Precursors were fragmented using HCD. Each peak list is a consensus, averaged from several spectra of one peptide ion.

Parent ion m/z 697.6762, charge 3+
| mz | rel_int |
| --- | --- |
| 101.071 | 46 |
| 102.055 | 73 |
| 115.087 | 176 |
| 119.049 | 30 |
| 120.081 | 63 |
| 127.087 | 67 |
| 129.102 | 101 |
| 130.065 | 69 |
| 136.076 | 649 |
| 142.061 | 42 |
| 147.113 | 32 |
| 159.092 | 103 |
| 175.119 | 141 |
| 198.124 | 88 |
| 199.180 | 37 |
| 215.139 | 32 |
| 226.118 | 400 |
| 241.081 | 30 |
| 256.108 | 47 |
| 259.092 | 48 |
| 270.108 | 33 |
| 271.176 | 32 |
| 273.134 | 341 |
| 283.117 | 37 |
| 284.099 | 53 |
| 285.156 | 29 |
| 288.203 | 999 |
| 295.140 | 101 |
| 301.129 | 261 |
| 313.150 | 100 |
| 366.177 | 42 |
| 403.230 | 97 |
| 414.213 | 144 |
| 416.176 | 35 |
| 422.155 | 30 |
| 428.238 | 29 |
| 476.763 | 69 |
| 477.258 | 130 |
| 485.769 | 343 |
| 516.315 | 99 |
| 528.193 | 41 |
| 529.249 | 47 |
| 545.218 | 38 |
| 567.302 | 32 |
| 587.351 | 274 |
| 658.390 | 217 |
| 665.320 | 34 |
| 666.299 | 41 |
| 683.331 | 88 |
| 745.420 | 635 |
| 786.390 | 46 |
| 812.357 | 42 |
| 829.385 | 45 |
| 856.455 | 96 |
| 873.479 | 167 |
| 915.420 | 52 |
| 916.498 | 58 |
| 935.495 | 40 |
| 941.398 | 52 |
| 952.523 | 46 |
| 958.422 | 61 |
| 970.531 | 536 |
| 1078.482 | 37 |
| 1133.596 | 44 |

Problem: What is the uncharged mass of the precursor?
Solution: The calculation (m/z − 1.00728) × 3 returns 2090.007 Da.

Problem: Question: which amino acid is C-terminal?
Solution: That is arginine (R).

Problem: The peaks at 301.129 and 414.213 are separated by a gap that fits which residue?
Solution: Spacing 113.084 -> leucine or isoleucine (L/I), residue mass 113.084.

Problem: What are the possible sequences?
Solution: NWIDK(+43.01)EEYPQSAAIDLR
Match probability: 0.99

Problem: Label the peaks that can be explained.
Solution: 101.071 [immonium Q], 102.055 [immonium E], 136.076 [immonium Y], 159.092 [immonium W], 175.119 [y1], 198.124 [int PQ-CO], 226.118 [int PQ], 241.081 [int EE-H2O], 259.092 [int EE], 271.176 [y2-NH3], 273.134 [a2], 283.117 [b2-H2O], 288.203 [y2], 295.140 [int PQS-H2O], 301.129 [b2], 313.150 [int PQS], 403.230 [y3], 414.213 [b3], 416.176 [int DK(+43.01)E], 422.155 [int EEY], 428.238 [y8-H2O++], 476.763 [y9-H2O++], 477.258 [y9-NH3++], 485.769 [y9++], 516.315 [y4], 545.218 [int DK(+43.01)EE], 567.302 [y10++], 587.351 [y5], 658.390 [y6], 745.420 [y7], 812.357 [b6-NH3], 829.385 [b6], 856.455 [y8-NH3], 873.479 [y8], 941.398 [b7-NH3], 952.523 [y9-H2O], 958.422 [b7], 970.531 [y9], 1133.596 [y10]

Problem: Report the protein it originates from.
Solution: Glutamate decarboxylase alpha (gadA, P69908), residues 83 to 99; number of other genes with the same peptide: 1.

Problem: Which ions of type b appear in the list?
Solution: b2, b3, b6 and b7.